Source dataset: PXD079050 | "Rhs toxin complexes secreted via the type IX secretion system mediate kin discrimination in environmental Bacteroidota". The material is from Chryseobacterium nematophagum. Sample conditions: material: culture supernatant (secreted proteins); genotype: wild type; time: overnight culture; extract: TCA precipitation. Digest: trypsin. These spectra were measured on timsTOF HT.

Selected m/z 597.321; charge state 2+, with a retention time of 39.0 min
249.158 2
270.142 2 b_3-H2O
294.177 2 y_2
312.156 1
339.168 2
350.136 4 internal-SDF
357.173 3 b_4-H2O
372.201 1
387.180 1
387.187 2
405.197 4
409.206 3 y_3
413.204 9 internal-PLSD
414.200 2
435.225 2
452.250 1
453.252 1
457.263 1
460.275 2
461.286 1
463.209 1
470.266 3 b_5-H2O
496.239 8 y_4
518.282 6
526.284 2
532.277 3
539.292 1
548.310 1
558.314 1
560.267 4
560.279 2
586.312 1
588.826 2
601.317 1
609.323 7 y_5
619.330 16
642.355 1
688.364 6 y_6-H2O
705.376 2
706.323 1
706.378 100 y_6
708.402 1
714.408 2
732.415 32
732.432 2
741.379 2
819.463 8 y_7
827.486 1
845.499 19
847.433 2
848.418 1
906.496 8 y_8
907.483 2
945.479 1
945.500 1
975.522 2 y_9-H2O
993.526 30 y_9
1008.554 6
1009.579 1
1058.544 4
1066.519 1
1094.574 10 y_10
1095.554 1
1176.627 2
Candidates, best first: {"VTSSIPLSDFK": 0.99}
Modifications: none
Molecular formula: C54H88N12O18
Explained intensity: 57%
Termini: one end was not made by the enzyme
Order taken from the database: F10-K11